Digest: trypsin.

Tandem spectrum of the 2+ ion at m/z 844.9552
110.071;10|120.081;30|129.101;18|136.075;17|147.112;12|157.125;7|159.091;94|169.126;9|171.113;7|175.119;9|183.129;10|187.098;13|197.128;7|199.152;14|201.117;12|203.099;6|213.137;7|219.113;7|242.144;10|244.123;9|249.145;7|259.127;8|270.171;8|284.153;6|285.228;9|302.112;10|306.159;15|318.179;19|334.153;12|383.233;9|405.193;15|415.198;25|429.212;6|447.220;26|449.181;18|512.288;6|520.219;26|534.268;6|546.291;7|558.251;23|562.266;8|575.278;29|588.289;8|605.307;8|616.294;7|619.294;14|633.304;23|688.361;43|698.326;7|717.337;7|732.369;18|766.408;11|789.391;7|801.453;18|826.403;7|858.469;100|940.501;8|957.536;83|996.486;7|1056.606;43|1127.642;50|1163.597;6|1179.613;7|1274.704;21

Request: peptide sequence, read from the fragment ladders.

Taking the precursor at m/z 844.9552 with its charge of 2+, we get a neutral mass of 1687.896 Da.

y series (read from the C-terminus; start 19.018, water plus a proton):
y1 147.112: +128.094 = K
y3 318.179: +171.067 = tentatively G + N, order unknown
y4 447.220: +129.041 = E
y5 575.278: +128.058 = Q
y6 688.361: +113.083 = L/I
y7 801.453: +113.092 = L/I
y8 858.469: +57.016 = G
y9 957.536: +99.067 = V
y10 1056.606: +99.070 = V
y11 1127.642: +71.036 = A
y12 1274.704: +147.062 = F
Going from the last y ion to the whole peptide (MH+): 414.20 = an unresolved gap

b fragments, read from the N-terminus, starting with one proton (1.007):
b? 415.198: +414.191 = an unresolved gap
b? 562.266: +147.068 = F
b? 633.304: +71.038 = A
b? 732.369: +99.065 = V

From these steps alone: [gap 414.191]FAVVGLLQE[gap 171.067]K. Each L may be isoleucine.

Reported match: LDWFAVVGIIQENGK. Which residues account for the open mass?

414.191 Da is LDW, whose residues add up to 414.190.
171.067 Da is NG, whose residues add up to 171.064.
Calculated mass 1687.893 Da; observed 1687.896 Da.

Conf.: firm
Peak assignments: [(120.08, "imm. F"), (129.10, "y1-H2O+"), (147.11, "y1+"), (159.09, "imm. W"), (171.11, "internal AV"), (219.11, "internal FA"), (302.11, "internal DW"), (306.16, "internal WF-CO"), (318.18, "y3+"), (334.15, "internal WF"), (405.19, "internal WFA"), (415.20, "b3+"), (429.21, "y4-H2O+"), (447.22, "y4+"), (449.18, "internal DWF"), (520.22, "internal DWFA"), (534.27, "a4+"), (558.25, "y5-NH3+"), (562.27, "b4+"), (575.28, "y5+"), (605.31, "a5+"), (633.30, "b5+"), (688.36, "y6+"), (732.37, "b6+"), (801.45, "y7+"), (858.47, "y8+"), (957.54, "y9+"), (1056.61, "y10+"), (1127.64, "y11+"), (1274.70, "y12+")]